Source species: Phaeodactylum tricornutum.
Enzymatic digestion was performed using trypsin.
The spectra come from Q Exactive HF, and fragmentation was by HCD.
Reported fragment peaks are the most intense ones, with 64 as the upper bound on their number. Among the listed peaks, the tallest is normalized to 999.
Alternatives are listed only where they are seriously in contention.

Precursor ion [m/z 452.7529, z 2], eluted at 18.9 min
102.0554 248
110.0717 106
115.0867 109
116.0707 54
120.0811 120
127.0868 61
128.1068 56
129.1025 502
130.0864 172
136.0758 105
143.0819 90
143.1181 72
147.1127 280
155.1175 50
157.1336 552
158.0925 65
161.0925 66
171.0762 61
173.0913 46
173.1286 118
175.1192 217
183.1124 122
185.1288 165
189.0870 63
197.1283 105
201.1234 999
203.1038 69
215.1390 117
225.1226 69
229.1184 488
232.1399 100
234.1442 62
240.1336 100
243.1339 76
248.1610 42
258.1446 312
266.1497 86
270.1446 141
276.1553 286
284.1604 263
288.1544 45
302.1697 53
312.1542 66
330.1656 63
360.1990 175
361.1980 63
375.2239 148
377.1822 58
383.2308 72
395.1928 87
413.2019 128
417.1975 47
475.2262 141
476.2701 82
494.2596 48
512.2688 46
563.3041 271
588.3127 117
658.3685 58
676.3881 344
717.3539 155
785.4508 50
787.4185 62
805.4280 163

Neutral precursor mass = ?
Evaluating 2 × (m/z − 1.00728) gives 903.491 Da.

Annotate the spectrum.
Imm-E at 102.0554, y1-H2O at 129.1025, y1-NH3 at 130.0864, y1 at 147.1127, a2 at 201.1234, b2 at 229.1184, y2-H2O at 258.1446, int STV-H2O at 270.1446, y2 at 276.1553, int LST-H2O at 284.1604, int STV at 288.1544, int LST at 302.1697, int ELS-H2O at 312.1542, int ELS at 330.1656, y3 at 375.2239, int STVE at 417.1975, y4 at 476.2701, b5-H2O at 512.2688, y5 at 563.3041, y6 at 676.3881, y7-H2O at 787.4185, y7 at 805.4280

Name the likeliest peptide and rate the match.
VELSTVEK [confident]

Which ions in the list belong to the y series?
y1, y2, y3, y4, y5, y6 and y7.